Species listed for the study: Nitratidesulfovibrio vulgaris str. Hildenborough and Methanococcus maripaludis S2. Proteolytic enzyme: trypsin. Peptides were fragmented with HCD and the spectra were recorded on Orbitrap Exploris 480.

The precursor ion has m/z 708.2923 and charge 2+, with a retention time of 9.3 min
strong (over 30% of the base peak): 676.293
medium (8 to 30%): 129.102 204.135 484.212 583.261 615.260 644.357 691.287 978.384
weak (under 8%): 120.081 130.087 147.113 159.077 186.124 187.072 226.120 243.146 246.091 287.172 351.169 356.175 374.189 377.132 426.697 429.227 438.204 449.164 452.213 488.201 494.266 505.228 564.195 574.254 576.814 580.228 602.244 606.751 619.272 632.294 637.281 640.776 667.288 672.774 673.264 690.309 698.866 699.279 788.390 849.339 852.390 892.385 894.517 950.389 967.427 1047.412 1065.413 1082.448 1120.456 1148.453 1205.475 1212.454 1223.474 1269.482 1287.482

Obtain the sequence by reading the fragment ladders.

A precursor at m/z 708.2923 with charge 2+ means a neutral mass of 1414.570 Da.

y fragments, read from the C-terminus, starting with one water and one proton (19.018):
y1 147.113: +128.095 = K
y2 204.135: +57.022 = G
y3 351.169: +147.034 = M(+15.99)
y4 438.204: +87.035 = S
y(n) 852.390: +414.186 = an open gap
y(n) 1082.448: +230.058 = possibly D + D
Step from the final y ion to the whole peptide (MH+): 333.13 = a gap, perhaps F + W, or M(+15.99) + W

The b ladder begins at 1.007 (a proton) and is read from the N-terminus:
b(n) 187.072: +186.065 = a gap, perhaps W, or A + D, or E + G
b(n) 449.164: +262.092 = a gap, perhaps D + F, or M + M
b(n) 564.195: +115.031 = D
b(n) 849.339: +285.144 = a gap, perhaps E + R, or V + W
b(n) 978.384: +129.045 = E
b(n) 1065.413: +87.029 = S
b(n) 1212.454: +147.041 = M(+15.99)
b(n) 1269.482: +57.028 = G
From the last b ion to the whole peptide (MH+ - H2O): 128.08 = K

Across the two ladders, b 187.072 to the complement of y 1082.448: 147.06 = F
Across the two ladders, b 449.164 to the complement of y 1082.448: 115.03 = D

So far the sequence reads [186.065 Da]FDD[285.144 Da]ESM[Oxidation]GK, with masses in place of the unread parts.

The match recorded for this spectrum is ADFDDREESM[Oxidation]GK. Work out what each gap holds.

AD accounts for the 186.065 gap (calc. 186.064).
RE accounts for the 285.144 gap (calc. 285.144).
Whole peptide: calculated 1414.567 Da, measured 1414.570.

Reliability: 99%
Fragment ions: 676.29: precursor-64^2 | 615.26: y10^2 | 583.26: y10-64^2 | 129.10: y1-18 | 204.14: y2 | 484.21: y8^2 | 978.38: b8 | 120.08: Imm-F | 1065.41: b9 | 147.11: y1 | 452.21: y8-64^2 | 438.20: y4 | 1212.45: b10 | 1148.45: b10-64 | 426.70: y7^2 | 640.78: y11-64^2 | 187.07: b2 | 1269.48: b11 | 1205.48: b11-64 | 186.12: y2-18 | 130.09: y1-17 | 672.77: y11^2 | 351.17: y3 | 852.39: y7 | 287.17: y3-64 | 1082.45: y9 | 849.34: b7 | 1047.41: b9-18 | 632.29: y6-64 | 950.39: y8-17 | 449.16: b4 | 606.75: y10-17^2 | 159.08: a2 | 788.39: y7-64 | 564.20: b5